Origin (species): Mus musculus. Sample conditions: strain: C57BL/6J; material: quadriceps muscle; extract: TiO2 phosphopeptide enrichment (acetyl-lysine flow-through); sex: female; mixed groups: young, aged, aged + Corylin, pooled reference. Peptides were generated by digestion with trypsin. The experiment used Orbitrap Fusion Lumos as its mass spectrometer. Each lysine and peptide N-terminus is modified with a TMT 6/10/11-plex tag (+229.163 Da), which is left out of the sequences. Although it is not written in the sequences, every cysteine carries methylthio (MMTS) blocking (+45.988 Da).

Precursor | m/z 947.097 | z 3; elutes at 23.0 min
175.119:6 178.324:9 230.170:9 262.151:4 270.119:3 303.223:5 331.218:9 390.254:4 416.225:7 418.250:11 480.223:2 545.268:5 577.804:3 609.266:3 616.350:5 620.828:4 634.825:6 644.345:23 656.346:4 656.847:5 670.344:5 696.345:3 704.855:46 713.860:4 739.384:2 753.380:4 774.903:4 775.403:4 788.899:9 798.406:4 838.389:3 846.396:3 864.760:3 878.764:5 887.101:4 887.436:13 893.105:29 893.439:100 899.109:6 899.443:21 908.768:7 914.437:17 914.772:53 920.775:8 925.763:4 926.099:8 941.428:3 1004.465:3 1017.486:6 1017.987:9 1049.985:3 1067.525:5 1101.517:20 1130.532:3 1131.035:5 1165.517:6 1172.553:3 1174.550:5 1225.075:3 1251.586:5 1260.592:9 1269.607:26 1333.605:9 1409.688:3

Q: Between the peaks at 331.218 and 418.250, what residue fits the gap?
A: The difference is 87.032, which corresponds to serine (S), residue mass 87.032.

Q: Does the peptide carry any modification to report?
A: Yes, the peptide has phosphorylation on S11 and oxidation on M22.

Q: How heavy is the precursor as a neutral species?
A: That works out to 2838.269 Da: (m/z − 1.00728) × 3.

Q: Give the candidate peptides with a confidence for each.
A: TSPEPQRENAS[Phospho]PAPGTTAEEAM[Oxidation]SR, almost certain, 99%

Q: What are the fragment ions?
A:
| m/z | ion |
|---|---|
| 914.772 | precursor-H3PO4^3+ isotope |
| 704.855 | b11-H3PO4^2+ |
| 1269.607 | y13-CH4SO |
| 644.345 | b4 |
| 1101.517 | y11-CH4SO |
| 914.437 | precursor-H3PO4^3+ |
| 418.250 | b2 |
| 788.899 | b13-H3PO4^2+ |
| 230.170 | whole tag |
| 331.218 | b1 |
| 1333.605 | y13 |
| 926.099 | precursor-CH4SO^3+ isotope |
| 416.225 | y4-CH4SO |
| 175.119 | y1 |
| 634.825 | b9^2+ |
| 1165.517 | y11 |
| 616.350 | a4 |
| 670.344 | b10^2+ |
| 545.268 | y5-CH4SO |
| 303.223 | a1 |
| 753.380 | b12-H3PO4^2+ |
| 262.151 | y2 |
| 390.254 | a2 |
| 925.763 | precursor-CH4SO^3+ |
| 941.428 | precursor-NH3^3+ |
| 696.345 | int(PQRENA) |
| 577.804 | b8^2+ |
| 1004.465 | y10-CH4SO |
| 846.396 | y8-CH4SO |
| 1172.553 | y12-CH4SO |
| 609.266 | y5 |
| 480.223 | y4 |